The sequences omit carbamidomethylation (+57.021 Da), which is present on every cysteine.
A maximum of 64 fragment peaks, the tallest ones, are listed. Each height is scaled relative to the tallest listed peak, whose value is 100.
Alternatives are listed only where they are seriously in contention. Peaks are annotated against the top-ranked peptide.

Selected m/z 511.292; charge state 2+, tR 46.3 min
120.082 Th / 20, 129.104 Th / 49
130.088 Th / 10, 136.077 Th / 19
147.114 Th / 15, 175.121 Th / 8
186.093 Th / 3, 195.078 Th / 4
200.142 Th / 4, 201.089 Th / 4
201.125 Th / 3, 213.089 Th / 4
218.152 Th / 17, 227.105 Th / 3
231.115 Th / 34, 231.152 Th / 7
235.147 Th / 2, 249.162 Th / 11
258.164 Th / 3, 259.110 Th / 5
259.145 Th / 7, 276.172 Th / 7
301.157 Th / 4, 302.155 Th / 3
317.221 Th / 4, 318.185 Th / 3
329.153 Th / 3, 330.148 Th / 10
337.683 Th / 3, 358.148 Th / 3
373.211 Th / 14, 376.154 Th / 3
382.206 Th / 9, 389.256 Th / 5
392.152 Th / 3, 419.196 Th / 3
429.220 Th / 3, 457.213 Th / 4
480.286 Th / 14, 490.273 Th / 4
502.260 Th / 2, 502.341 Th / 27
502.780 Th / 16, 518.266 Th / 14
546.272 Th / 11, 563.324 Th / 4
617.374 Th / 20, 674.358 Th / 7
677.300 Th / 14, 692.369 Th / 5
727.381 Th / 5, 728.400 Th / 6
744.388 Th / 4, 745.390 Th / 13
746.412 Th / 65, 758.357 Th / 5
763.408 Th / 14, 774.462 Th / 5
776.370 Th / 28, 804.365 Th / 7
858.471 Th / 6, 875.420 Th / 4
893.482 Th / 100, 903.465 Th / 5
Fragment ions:
175.12: y1
389.26: y3
502.34: y4
617.37: y5
893.48: y7
276.17: b2
746.41: b6
258.16: b2-H2O
259.15: b2-NH3
728.40: b6-H2O
502.78: precursor-NH3²⁺
392.15: int FED
120.08: immonium F
Candidate sequences:
* KFEDLITR, probability 99%
Calculated monoisotopic mass: 1020.5604 Da | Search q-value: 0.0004 | Precursor neutral mass: 1020.569 Da

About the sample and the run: Proteolytic enzyme: trypsin. MS2 spectra: HCD, acquired on Orbitrap Fusion Lumos.